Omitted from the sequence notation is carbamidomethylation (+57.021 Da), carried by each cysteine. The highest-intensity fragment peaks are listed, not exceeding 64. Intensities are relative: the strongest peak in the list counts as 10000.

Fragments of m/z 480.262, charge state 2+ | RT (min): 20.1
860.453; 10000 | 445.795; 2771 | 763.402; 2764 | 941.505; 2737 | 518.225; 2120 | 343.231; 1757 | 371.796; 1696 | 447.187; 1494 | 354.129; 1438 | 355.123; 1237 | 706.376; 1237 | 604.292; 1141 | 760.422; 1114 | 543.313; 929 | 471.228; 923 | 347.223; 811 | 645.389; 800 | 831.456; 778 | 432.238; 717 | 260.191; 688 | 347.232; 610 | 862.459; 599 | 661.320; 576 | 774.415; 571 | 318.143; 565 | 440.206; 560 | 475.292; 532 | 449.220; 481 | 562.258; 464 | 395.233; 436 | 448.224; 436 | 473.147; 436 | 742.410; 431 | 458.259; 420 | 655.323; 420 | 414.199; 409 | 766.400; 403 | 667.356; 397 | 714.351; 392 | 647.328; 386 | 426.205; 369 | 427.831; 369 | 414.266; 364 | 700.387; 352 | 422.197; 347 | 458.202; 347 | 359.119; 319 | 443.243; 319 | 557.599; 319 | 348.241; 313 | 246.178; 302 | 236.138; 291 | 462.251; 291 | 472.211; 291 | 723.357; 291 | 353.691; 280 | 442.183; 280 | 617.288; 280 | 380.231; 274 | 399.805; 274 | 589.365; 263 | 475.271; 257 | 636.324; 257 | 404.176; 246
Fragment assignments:
246.178 → y2 +VK
343.231 → y3 +P
414.266 → y4 +A
543.313 → y5 +E
706.376 → y6 +Y
353.691 → y6 2+
763.402 → y7 +G
860.453 → y8 +P
617.288 → b6
714.351 → b7 +P
236.138 → b3-H2O
318.143 → int. PGY
447.187 → int. PGYE
518.225 → int. PGYEA
Top candidate: VPGYEAPVK 99%
Molecular formula: C45H70N10O13; Intensity explained: 42%; Bond coverage: 7 of 8; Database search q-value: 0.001; Species: Caulobacter vibrioides; Measured neutral mass: 958.509 Da; Order not shown by the fragments: V8-K9

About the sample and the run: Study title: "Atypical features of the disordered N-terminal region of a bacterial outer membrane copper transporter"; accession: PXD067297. Taxonomy: Caulobacter vibrioides NA1000. Sample conditions: strain: NA1000; medium: PYE. Enzyme: trypsin. Data acquired on timsTOF Pro.